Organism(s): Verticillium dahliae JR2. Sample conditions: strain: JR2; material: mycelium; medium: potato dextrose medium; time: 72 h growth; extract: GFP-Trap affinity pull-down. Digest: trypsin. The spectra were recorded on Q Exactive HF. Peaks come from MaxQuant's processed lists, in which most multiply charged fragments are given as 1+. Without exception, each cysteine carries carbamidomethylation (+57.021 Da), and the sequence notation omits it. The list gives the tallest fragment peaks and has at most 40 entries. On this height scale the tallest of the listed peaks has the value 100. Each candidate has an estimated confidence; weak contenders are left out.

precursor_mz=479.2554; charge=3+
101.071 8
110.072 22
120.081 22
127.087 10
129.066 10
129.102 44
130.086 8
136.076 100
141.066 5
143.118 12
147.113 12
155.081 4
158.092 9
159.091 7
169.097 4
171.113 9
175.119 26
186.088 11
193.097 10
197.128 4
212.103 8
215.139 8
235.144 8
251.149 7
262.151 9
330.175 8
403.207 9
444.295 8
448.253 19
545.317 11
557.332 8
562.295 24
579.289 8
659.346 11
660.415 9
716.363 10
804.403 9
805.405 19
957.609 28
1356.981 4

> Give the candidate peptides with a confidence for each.
KVEISYGPNSVSR (confidence 99%)

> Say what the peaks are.
136.076  immonium Y
175.119  y(1)
562.295  y(5)
448.253  y(4)
659.346  y(6)
127.087  int. GP-CO
716.363  y(7)
158.092  y(1)-NH3
262.151  y(2)
330.175  y(6)++
212.103  int. PN
579.289  b(11)-NH3++
557.332  b(5)
155.081  int. GP

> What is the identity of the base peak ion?
m/z 136.076 is assigned as immonium Y, that is, the immonium ion of tyrosine.

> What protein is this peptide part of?
RRM domain-containing protein (VDGE_08864, A0A444S5A0), residues 107 to 119; the same sequence is also encoded elsewhere (other genes: 1).

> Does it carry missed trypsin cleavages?
1: after K1.

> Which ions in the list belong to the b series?
b5.